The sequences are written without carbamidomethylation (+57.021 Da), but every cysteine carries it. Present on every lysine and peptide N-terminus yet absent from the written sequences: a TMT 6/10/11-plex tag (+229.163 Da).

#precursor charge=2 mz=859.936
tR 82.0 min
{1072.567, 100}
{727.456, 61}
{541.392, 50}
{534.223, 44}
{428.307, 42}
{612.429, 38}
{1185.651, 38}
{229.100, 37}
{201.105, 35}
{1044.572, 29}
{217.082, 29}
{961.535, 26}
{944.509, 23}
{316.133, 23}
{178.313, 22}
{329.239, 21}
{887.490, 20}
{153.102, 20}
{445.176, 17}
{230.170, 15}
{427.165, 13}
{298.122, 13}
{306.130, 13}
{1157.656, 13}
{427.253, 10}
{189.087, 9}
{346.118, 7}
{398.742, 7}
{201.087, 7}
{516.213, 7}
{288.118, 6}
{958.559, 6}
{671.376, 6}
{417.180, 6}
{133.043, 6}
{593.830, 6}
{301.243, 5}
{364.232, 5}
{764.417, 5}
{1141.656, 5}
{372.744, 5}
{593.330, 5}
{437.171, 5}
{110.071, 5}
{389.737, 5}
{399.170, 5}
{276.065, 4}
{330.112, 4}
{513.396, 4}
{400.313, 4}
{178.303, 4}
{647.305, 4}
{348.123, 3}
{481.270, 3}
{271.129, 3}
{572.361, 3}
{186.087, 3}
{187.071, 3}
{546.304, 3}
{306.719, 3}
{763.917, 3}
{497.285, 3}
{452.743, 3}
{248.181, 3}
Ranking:
- VVIADCGQLPMSEA | 0.99
Modified residues: only the fixed ones | Matched intensity: 79% | Bonds covered: 11 of 13 | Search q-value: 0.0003 | Taxon: Arabidopsis thaliana | Measured neutral mass: 1717.857 Da
Ion assignments: 133.043 [imm C(cam)]; 186.087 [int(GQ)]; 187.071 [int(AD)]; 189.087 [int(SE-CO)]; 201.087 [y2-H2O]; 201.105 [int(PM-CO)]; 217.082 [int(SE)]; 229.100 [int(PM)]; 230.170 [intact tag]; 276.065 [int(DC)]; 288.118 [y3-H2O]; 298.122 [int(PMS-H2O)]; 301.243 [a1]; 306.130 [y3]; 316.133 [int(PMS)]; 329.239 [b1]; 330.112 [int(MSE-H2O)]; 346.118 [int(CGQ)]; 348.123 [int(MSE)]; 400.313 [a2]; 428.307 [b2]; 437.171 [y4]; 445.176 [int(PMSE)]; 513.396 [a3]; 516.213 [y5-H2O]; 534.223 [y5]; 541.392 [b3]; 612.429 [b4]; 647.305 [y6]; 727.456 [b5]; 887.490 [b6]; 944.509 [b7]; 1044.572 [a8]; 1072.567 [b8]; 1157.656 [a9]; 1185.651 [b9]

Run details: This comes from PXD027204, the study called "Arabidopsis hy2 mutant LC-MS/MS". Sample source (organism): Arabidopsis thaliana. Seedlings lysed in urea/SDS buffer, FASP digestion, TMT6 labelling, offline pre-fractionation on Ultimate 3000, nano-LC-MS/MS on Orbitrap Fusion Lumos with EASY-nLC; Proteome Discoverer 2.1 and Scaffold Q+. Experimental condition: strain: Col-4; material: seedlings; genotype: wild type; medium: half-strength Murashige and Skoog, 1% sucrose, agar; fraction: 5. Proteins were proteolysed with trypsin. Which instrument and fragmentation? Orbitrap Fusion Lumos and HCD.